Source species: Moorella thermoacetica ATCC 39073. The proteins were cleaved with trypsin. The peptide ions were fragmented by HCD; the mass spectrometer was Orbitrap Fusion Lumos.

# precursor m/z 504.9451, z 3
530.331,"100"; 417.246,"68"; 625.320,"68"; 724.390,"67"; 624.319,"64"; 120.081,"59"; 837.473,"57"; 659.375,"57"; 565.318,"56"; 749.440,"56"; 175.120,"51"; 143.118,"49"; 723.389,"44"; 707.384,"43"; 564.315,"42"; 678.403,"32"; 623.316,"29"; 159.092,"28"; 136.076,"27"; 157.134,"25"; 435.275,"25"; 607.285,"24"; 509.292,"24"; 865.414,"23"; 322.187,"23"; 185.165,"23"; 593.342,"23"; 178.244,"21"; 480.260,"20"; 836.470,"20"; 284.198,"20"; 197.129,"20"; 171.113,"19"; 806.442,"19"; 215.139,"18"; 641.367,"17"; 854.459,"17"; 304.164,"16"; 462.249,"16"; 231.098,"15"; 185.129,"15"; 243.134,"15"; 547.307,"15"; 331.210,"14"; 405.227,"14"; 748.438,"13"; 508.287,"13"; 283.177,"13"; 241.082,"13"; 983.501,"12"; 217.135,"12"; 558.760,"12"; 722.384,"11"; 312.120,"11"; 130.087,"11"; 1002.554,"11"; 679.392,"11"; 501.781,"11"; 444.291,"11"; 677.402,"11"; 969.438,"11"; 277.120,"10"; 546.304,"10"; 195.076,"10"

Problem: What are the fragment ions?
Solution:
175.120,y1
304.164,y2
417.246,y3
530.331,y4
659.375,y5
806.442,y6
185.129,b2
322.187,b3
480.260,b5
593.342,b6
707.384,b7
854.459,b8
983.501,b9
641.367,y5-H2O
508.287,y8-H2O 2+
462.249,b5-H2O
157.134,a2
679.392,a7
120.081,imm F

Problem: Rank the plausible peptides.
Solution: AIHSALNFEILER - high

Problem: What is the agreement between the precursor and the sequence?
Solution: Error in ppm: +2.5 (calculated m/z 504.9438).